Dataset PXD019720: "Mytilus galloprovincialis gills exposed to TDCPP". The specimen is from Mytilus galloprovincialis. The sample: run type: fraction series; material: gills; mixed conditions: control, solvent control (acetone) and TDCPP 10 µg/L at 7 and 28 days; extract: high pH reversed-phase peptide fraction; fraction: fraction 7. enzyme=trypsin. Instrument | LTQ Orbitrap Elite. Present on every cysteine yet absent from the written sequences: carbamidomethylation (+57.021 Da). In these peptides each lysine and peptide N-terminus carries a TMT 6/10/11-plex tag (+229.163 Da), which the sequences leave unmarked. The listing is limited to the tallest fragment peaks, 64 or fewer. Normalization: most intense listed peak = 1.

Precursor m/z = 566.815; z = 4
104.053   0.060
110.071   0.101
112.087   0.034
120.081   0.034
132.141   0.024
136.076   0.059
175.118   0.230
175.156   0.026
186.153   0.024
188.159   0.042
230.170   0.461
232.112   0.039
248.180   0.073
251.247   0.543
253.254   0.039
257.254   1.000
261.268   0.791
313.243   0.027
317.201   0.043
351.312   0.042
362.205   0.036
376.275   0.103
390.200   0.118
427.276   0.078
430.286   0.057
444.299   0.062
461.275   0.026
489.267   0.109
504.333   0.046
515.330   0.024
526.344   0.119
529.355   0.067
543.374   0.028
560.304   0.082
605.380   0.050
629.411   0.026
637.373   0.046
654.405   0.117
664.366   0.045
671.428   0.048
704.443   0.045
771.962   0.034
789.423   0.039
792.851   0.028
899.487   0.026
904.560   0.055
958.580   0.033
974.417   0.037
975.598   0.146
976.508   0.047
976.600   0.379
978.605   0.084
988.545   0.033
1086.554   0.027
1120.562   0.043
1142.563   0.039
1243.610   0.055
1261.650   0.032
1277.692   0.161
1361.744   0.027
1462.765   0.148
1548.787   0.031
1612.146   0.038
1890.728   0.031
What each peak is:
104.053 Imm-M
112.087 Imm-R-NH3
175.118 y1
230.170 whole tag
362.205 a1
390.200 b1
427.276 y3-NH3
444.299 y3
461.275 a2
489.267 b2
526.344 y4-NH3
543.374 y4
560.304 b3
654.405 y5-NH3
671.428 y5
899.487 y7-NH3
1142.563 y10-NH3
1277.692 b8
1462.765 b10
Ranked matches:
- CVATKSGDANMQVIRR [99%]
Modifications: only the fixed ones
Bond coverage: 9 of 15
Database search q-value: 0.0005